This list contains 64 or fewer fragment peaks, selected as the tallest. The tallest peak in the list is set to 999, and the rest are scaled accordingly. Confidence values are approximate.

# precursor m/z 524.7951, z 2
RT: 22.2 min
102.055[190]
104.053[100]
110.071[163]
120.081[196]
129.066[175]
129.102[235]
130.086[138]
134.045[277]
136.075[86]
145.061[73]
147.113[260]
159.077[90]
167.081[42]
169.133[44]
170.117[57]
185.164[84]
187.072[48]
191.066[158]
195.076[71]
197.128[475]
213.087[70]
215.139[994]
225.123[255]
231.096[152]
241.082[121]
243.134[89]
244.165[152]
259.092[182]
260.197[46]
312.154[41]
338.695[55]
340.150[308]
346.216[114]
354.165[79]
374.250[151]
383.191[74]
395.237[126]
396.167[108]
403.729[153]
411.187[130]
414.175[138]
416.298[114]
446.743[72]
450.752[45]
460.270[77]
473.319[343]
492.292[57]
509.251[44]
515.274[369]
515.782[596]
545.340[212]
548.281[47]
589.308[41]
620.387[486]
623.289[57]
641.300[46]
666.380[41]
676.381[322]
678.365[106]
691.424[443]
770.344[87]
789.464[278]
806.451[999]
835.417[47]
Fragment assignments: 147.11 = y1 +K | 374.25 = y3 +RA | 473.32 = y4 +V | 620.39 = y5 +F | 691.42 = y6 +A | 346.22 = y6(2+) | 806.45 = y7 +D | 403.73 = y7(2+) | 460.27 = y8(2+) +I | 243.13 = b2 +EI | 129.10 = y1-H2O | 130.09 = y1-NH3 | 225.12 = b2-H2O | 340.15 = b3-H2O | 411.19 = b4-H2O | 102.06 = a1 | 215.14 = a2 | 515.78 = precursor-H2O(2+) | 159.08 = internal DA-CO | 187.07 = internal DA | 120.08 = imm F
ID: EIDAFVRAK (almost certain)
Error: +4.1 ppm; Intensity explained: 55%; Bond coverage: 7 of 8; Protein match: Choline dehydrogenase, mitochondrial (CHDH, Q8NE62)

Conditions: Material from Homo sapiens was analysed. Recorded for this sample: method: Q Exactive, LC-MS/MS. The proteins were cleaved with trypsin. Fragmentation = HCD.